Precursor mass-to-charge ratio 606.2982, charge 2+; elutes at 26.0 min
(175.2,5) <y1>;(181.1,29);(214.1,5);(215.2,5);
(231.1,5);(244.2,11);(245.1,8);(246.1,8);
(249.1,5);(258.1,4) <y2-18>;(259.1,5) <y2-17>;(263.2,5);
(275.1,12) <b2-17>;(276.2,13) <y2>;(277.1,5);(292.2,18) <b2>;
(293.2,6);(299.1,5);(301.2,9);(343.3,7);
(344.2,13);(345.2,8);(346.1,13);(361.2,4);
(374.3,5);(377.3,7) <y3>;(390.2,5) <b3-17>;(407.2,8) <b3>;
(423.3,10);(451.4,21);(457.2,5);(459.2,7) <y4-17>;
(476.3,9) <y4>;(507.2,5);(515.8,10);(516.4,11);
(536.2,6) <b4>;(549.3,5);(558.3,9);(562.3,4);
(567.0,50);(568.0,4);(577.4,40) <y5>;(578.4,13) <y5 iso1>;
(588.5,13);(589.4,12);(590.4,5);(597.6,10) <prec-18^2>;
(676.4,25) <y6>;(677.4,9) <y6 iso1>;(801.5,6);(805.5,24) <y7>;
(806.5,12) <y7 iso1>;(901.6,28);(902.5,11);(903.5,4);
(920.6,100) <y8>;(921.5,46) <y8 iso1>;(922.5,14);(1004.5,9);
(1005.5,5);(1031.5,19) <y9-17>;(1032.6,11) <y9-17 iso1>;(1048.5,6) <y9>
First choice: YQDEVTVTTR
Est. probability: 99%
Modifications: none | Bond coverage: 9 of 9 | Neutral mass: 1210.582 Da | Order not fixed by the main ion series: none

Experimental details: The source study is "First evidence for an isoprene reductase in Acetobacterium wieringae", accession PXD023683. Conditions of this sample: organism: enrichment culture (Acetobacterium wieringae and Comamonas sp.); material: cells; medium: H2/bicarbonate minimal medium; treatment: isoprene; time: 10 days. enzyme=trypsin. The mass spectrometer used was Orbitrap Fusion Lumos, with HCD as the fragmentation method. Low-resolution MS/MS; allow 0.5 m/z on fragment masses.